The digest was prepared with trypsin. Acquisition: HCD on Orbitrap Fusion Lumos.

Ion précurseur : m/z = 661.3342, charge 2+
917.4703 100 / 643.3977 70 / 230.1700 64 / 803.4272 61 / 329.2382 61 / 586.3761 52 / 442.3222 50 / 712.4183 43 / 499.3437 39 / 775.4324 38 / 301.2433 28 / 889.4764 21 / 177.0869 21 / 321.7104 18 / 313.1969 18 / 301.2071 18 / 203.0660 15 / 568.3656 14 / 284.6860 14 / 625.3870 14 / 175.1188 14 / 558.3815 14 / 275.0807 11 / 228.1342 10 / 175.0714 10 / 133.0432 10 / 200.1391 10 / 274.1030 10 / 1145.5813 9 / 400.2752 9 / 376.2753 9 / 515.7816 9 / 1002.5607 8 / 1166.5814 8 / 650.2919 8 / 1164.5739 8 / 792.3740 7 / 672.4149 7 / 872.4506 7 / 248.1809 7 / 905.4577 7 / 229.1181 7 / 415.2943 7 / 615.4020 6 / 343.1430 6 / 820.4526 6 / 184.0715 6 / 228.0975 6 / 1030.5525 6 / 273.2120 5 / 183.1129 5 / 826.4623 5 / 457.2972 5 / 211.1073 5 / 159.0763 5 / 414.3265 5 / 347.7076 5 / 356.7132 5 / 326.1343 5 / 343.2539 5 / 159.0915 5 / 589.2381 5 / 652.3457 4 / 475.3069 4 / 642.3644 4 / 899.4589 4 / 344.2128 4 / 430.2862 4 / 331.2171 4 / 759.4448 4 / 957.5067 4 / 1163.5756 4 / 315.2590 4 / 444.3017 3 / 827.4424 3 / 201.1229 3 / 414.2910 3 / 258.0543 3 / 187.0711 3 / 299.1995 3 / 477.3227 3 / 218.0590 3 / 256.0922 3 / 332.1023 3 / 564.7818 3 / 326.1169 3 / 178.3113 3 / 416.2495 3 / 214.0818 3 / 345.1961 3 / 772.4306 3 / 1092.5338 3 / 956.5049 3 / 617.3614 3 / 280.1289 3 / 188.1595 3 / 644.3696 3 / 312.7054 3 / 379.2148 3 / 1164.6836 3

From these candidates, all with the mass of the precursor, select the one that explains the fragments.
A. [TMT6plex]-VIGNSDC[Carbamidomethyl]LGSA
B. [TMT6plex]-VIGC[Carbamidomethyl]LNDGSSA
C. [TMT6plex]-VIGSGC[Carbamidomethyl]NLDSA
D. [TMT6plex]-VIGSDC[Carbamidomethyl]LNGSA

Answer C: [TMT6plex]-VIGSGC[Carbamidomethyl]NLDSA.

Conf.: very high, 99%
Fragment ions:
mz,ion
177.0869,y2 +SA
329.2382,b1 +[TMT6plex]-V
442.3222,b2 +I
499.3437,b3 +G
586.3761,b4 +S
643.3977,b5 +G
803.4272,b6 +C[Carbamidomethyl]
917.4703,b7 +N
1030.5525,b8 +L
1145.5813,b9 +D
159.0763,y2-H2O
274.1030,y3-H2O
568.3656,b4-H2O
625.3870,b5-H2O
899.4589,b7-H2O
301.2433,a1
414.3265,a2
558.3815,a4
615.4020,a5
775.4324,a6
889.4764,a7
1002.5607,a8
175.0714,internal-DS-CO
200.1391,internal-NL-CO
201.1229,internal-LD-CO
203.0660,internal-DS
218.0590,internal-GC[Carbamidomethyl]
228.1342,internal-NL
229.1181,internal-LD
275.0807,internal-C[Carbamidomethyl]N
332.1023,internal-GC[Carbamidomethyl]N
133.0432,imm. C(cam)
230.1700,tag ion